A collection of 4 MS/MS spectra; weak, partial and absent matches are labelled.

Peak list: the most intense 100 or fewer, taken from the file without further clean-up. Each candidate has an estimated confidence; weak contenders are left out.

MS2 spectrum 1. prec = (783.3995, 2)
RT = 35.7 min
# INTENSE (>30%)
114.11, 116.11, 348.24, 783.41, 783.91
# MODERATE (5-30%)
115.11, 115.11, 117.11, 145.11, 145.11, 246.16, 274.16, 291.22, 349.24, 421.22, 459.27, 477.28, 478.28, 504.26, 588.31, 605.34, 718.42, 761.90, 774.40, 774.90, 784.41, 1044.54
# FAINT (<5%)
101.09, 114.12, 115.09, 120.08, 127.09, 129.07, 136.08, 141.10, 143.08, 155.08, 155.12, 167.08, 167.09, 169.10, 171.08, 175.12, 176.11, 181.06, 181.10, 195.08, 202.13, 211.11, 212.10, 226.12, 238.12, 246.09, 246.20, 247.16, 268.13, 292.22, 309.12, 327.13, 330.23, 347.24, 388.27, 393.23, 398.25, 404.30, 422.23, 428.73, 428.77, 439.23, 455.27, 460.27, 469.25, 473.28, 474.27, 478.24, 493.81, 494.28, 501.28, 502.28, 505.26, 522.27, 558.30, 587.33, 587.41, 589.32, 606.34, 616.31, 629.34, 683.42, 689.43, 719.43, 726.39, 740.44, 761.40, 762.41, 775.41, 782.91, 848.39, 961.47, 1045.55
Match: [iTRAQ4plex]-EFTE[Dehydrated]SQLQEGK[iTRAQ4plex] (confidence 60%); [iTRAQ4plex]-EFTES[Dehydrated]QLQEGK[iTRAQ4plex] (confidence 30%)
Fragment annotation for the first candidate: tag reporter = 114.11, y2 = 348.24, precursor 2+ = 783.41, tag reporter = 116.11, precursor 2+ iso1 = 783.91, y3 = 477.28, precursor 2+ iso2 = 784.41, y1 = 291.22, b2 = 421.22, y3-H2O = 459.27, tag reporter = 115.11, a1 = 246.16, y4-NH3 = 588.31, b3-H2O = 504.26, b1 = 274.16, y5 = 718.42, tag reporter = 117.11, precursor-H2O 2+ = 774.40, precursor-H2O 2+ iso1 = 774.90, y3 iso1 = 478.28, y2 iso1 = 349.24, y4 = 605.34, y8 = 1044.54, tag reporter = 115.11, precursor-H2O 2+ iso2 = 775.41, y4-H2O = 587.33, imm. F = 120.08, E[Dehydrated]SQ-H2O internal = 309.12, b2 iso1 = 422.23, y4-NH3 iso1 = 589.32, a2 = 393.23, b3-H2O iso1 = 505.26, b6 = 848.39, tag reporter = 114.12, y5 iso1 = 719.43, E[Dehydrated]SQ internal = 327.13, y3-H2O iso1 = 460.27, y4 iso1 = 606.34, y1 iso1 = 292.22, a3 = 494.28, y2-H2O = 330.23, y8 iso1 = 1045.55, a1 iso1 = 247.16, b7 = 961.47, b3 = 522.27

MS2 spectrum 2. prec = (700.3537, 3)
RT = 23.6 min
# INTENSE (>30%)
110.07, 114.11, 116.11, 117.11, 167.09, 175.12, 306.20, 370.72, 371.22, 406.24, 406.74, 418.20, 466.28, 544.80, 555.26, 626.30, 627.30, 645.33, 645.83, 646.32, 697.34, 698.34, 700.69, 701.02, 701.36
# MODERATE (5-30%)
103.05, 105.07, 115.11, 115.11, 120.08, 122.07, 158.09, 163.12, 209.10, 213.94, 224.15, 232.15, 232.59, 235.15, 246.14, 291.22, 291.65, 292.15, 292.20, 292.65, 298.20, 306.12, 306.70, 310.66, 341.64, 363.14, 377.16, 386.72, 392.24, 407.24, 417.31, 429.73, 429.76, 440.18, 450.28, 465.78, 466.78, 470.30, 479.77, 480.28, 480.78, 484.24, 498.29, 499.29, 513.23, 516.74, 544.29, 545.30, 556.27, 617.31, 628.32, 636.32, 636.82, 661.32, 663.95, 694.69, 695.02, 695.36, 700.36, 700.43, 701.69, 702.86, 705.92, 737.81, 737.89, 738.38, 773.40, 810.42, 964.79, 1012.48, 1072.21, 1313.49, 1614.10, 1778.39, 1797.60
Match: [iTRAQ4plex]-K[iTRAQ4plex]H[Carbamidomethyl]EAFESDLAAHQDR (confidence 75%)
Fragment annotation: b4 2+ = 406.24, tag reporter = 114.11, b8 2+ iso1 = 645.83, b8 2+ = 645.33, y5 = 626.30, y6 = 697.34, b4 2+ iso1 = 406.74, tag reporter = 116.11, y4 = 555.26, b8 2+ iso2 = 646.32, imm. H = 110.07, b3 2+ = 370.72, y3 = 418.20, tag reporter = 117.11, b2 2+ = 306.20, y1 = 175.12, b3 2+ iso1 = 371.22, y5 iso1 = 627.30, b5 2+ = 479.77, b8-NH3 2+ = 636.82, tag reporter = 115.11, imm. F = 120.08, b6 2+ = 544.29, precursor-NH3 3+ iso1 = 695.02, y4 iso1 = 556.27, b5 2+ iso1 = 480.28, b4 2+ iso2 = 407.24, precursor 3+ = 700.36, b8-H2O 2+ = 636.32, b2 2+ iso1 = 306.70, y7 = 810.42, precursor-NH3 3+ iso2 = 695.36, y1-NH3 = 158.09, AH internal = 209.10, b1 = 417.31, precursor-NH3 3+ = 694.69, b5 2+ iso2 = 480.78, tag reporter = 115.11, y9 = 1012.48

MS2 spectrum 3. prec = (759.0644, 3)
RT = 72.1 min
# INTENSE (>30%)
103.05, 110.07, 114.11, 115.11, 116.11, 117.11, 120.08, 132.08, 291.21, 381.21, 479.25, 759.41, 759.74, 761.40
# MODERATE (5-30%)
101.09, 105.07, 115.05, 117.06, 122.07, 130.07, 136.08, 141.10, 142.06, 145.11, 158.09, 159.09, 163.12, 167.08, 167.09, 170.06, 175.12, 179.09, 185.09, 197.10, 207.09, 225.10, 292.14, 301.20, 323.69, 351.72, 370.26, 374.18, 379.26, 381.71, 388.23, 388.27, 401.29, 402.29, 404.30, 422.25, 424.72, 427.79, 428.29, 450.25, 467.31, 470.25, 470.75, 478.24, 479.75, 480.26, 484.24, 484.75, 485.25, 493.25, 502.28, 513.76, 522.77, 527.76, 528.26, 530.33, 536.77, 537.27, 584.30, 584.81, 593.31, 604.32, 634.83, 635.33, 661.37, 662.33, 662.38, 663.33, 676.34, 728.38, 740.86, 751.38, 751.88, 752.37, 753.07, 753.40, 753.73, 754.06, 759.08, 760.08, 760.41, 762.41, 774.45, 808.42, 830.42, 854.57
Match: [iTRAQ4plex]-N[Deamidated]NK[iTRAQ4plex]DSHSLTTNIMEILR (confidence 90%); [iTRAQ4plex]-NN[Deamidated]K[iTRAQ4plex]DSHSLTTNIMEILR (confidence 5%)
Molecular formula: C90[13C]6H163N27[15N]2O32S | Precursor error: -7.4 ppm | Share of listed intensity explained: 43%
Fragment annotation for the first candidate: tag reporter = 116.11, b4 2+ = 381.21, imm. H = 110.07, tag reporter = 115.11, tag reporter = 117.11, tag reporter = 114.11, b4 = 761.40, whole tag = 145.11, b7-H2O 2+ = 527.76, y5 = 661.37, b4 2+ iso1 = 381.71, b4 iso1 = 762.41, b6 2+ = 493.25, b7-H2O 2+ iso1 = 528.26, b6-H2O 2+ = 484.24, b6-H2O 2+ iso1 = 484.75, b7 2+ = 536.77, b9-H2O 2+ = 634.83, y1 = 175.12, y3 = 401.29, b9-H2O 2+ iso1 = 635.33, NK[iTRAQ4plex]D internal = 502.28, b11 2+ iso1 = 751.88, b7 2+ iso1 = 537.27, b8 2+ = 593.31, b5 2+ = 424.72, b6-H2O 2+ iso2 = 485.25, b11 2+ = 751.38, y5 iso1 = 662.38, b2 = 374.18, precursor-H2O 3+ = 753.07, y4 = 530.33, b3 2+ = 323.69, b8-H2O 2+ = 584.30, y6 = 774.45, y1-NH3 = 158.09, y3 iso1 = 402.29, b5-H2O = 830.42

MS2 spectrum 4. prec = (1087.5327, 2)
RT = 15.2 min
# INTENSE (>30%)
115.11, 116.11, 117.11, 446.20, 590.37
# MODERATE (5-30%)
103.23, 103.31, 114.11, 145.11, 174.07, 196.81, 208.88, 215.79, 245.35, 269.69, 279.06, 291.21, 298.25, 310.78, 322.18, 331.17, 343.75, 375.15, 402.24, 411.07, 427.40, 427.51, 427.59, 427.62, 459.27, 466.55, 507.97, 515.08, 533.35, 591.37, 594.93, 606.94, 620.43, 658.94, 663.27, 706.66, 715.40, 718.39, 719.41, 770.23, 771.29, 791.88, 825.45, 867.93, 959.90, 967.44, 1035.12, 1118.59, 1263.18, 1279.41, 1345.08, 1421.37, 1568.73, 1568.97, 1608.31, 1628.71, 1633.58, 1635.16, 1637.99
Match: [iTRAQ4plex]-ADDK[iTRAQ4plex]ETC[Carbamidomethyl]FAEEGK[Glutaryl]K[iTRAQ4plex] (confidence 90%)
Molecular formula: C84[13C]9H148N21[15N]3O33S | Precursor error: -3.0 ppm | Share of listed intensity explained: 40%
Fragment annotation: b3 = 446.20, tag reporter = 115.11, tag reporter = 117.11, y3 = 590.37, tag reporter = 116.11, y3 iso1 = 591.37, y2 = 533.35, y4 = 719.41, y1 = 291.21, b4 = 718.39, b2 = 331.17, whole tag = 145.11, tag reporter = 114.11

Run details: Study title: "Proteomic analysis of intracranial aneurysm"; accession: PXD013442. Species sampled: Homo sapiens. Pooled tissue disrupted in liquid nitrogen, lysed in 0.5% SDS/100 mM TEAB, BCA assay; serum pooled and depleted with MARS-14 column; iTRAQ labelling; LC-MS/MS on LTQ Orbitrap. Recorded for this sample: material: brain vessel tissue; groups in itraq mix: control and three intracranial aneurysm subgroups (pooled). The peptides result from digestion with trypsin. MS/MS on LTQ Orbitrap, fragmentation by HCD.